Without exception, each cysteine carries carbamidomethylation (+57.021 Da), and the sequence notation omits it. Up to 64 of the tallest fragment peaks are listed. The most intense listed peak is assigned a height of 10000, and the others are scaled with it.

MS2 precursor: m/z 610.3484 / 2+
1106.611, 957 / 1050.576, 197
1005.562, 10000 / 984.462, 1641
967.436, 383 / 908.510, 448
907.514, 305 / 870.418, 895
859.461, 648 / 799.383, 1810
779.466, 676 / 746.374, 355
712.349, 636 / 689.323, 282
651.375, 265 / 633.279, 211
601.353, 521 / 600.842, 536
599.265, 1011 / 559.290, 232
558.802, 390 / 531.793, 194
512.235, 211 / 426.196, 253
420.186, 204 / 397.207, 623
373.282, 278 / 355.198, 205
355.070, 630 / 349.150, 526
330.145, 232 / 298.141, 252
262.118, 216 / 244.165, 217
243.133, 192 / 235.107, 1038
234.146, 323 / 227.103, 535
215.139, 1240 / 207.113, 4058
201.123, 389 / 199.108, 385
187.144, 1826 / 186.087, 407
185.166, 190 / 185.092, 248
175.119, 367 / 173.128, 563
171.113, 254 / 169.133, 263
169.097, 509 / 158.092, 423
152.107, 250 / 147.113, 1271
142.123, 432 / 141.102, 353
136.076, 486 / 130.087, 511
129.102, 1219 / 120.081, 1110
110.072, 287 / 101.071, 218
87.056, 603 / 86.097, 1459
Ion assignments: [(1005.56, "y8"), (187.14, "a2"), (86.10, "immonium L/I"), (147.11, "y1"), (215.14, "b2"), (129.10, "y1-H2O"), (1106.61, "y9"), (779.47, "y6"), (227.10, "internal-PE"), (130.09, "y1-NH3"), (136.08, "immonium Y"), (908.51, "y7"), (199.11, "internal-TP"), (746.37, "internal-PEKYDL"), (373.28, "y3"), (651.38, "y5"), (171.11, "internal-TP-CO"), (355.20, "internal-PEK")]
Candidate sequences:
- LTPEKYDLLK	very strong
PTMs: none; Calculated mass: 1218.6860 Da; Precursor error: -3.1 ppm; Share of listed intensity explained: 47%; Cleavages seen: 7 of 9; Observed mass: 1218.682 Da; Order taken from the database: Y6-D7

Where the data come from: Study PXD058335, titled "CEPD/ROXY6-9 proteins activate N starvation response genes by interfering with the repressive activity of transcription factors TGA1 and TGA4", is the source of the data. The material is from Arabidopsis thaliana. Experimental condition: strain: Col-0; material: root; treatment: biotin 150 µM, 1 h; extract: streptavidin pull-down of biotinylated proteins. The digestion used trypsin. Recorded on Q Exactive HF. Note that fragments of known charge are reported as if singly charged.